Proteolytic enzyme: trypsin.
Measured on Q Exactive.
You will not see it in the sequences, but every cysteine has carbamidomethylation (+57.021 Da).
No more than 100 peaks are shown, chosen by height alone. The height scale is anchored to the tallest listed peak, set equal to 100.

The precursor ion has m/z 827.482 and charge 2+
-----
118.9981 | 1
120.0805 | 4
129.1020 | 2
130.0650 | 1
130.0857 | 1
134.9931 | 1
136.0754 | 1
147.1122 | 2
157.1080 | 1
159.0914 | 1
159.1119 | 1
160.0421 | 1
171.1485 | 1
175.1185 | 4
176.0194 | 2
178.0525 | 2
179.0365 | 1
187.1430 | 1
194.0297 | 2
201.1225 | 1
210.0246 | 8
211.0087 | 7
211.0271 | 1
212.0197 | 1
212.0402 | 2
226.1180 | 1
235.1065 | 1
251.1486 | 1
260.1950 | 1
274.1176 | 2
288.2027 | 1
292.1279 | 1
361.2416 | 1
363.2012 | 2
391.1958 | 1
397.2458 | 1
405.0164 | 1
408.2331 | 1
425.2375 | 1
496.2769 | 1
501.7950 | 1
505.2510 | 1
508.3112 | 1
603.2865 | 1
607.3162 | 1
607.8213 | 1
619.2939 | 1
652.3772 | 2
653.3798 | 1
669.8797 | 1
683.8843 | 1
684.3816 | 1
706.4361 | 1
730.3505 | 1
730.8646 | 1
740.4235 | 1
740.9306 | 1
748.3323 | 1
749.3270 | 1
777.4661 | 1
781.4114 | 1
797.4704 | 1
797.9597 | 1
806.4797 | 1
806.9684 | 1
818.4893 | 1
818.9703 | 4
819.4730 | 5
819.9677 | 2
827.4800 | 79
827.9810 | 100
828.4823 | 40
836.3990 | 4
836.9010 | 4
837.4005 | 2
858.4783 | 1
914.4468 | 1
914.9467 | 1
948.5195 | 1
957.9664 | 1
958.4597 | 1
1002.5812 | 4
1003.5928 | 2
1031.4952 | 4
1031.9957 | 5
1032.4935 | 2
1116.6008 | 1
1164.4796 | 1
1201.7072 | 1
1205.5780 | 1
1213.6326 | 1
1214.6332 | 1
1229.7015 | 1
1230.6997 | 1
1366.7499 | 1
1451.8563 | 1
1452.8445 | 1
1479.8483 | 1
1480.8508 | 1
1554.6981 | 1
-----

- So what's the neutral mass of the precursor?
  Neutral mass = 2 × (m/z − 1.00728) = 1652.949 Da.

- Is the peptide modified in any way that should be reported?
  Yes, the peptide bears cyclisation to pyroglutamate on the N-terminus.

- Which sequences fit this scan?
  (pyro)-QLSLARPQAPALHLR
Confidence: high

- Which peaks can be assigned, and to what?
  157.1080 = y1-H2O; 175.1185 = y1; 288.2027 = y2; 397.2458 = a4; 408.2331 = y3-NH3; 425.2375 = b4; 496.2769 = b5; 501.7950 = y9^2+; 652.3772 = b6; 653.3798 = b6 M+1; 683.8843 = b13^2+; 684.3816 = b13^2+ M+1; 706.4361 = y6; 740.4235 = b14^2+; 740.9306 = b14^2+ M+1; 777.4661 = y7; 818.9703 = prec-NH3^2+; 819.4730 = prec-NH3^2+ M+1; 819.9677 = prec-NH3^2+ M+2; 827.4800 = prec^2+; 827.9810 = prec^2+ M+1; 828.4823 = prec^2+ M+2; 948.5195 = b9; 1002.5812 = y9; 1003.5928 = y9 M+1; 1116.6008 = b11; 1201.7072 = a12; 1229.7015 = b12; 1230.6997 = b12 M+1; 1366.7499 = b13; 1479.8483 = b14; 1480.8508 = b14 M+1

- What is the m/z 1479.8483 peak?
  mz=1479.8483; ion=b14; description=the first 14 residues (QLSLARPQAPALHL), charge 1+

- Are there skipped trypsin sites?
  No missed sites.

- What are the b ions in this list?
  b4, b5, b6, b9, b11, b12, b13 and b14.